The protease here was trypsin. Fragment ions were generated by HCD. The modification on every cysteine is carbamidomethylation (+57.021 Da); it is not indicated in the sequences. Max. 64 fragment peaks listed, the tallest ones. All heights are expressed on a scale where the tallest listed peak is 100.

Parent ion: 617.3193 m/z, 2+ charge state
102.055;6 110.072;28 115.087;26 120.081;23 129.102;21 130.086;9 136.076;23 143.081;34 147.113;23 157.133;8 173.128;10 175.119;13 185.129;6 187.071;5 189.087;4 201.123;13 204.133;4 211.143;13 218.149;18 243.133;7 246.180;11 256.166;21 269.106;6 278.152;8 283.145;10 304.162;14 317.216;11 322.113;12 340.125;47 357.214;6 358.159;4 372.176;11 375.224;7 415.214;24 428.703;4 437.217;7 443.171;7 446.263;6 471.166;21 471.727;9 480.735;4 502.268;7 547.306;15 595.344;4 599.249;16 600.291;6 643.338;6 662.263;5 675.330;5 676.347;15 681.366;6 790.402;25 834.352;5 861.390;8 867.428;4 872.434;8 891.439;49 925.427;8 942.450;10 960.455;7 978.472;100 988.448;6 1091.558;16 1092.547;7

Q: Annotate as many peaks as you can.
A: 147.113 [y1] | 218.149 [y2] | 317.216 [y3] | 446.263 [y4] | 547.306 [y5] | 676.347 [y6] | 790.402 [y7] | 891.439 [y8] | 978.472 [y9] | 1091.558 [y10] | 143.081 [b2] | 256.166 [b3] | 129.102 [y1-H2O] | 130.086 [y1-NH3] | 201.123 [y2-NH3] | 437.217 [y8-H2O²⁺] | 960.455 [y9-H2O] | 480.735 [y9-H2O²⁺] | 115.087 [a2] | 157.133 [internal AL-CO] | 185.129 [internal AL] | 189.087 [internal ST] | 102.055 [immonium E]

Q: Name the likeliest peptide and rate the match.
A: AALSTNETEVAK
Confidence: almost certain, 99%

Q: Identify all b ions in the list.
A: b2 and b3.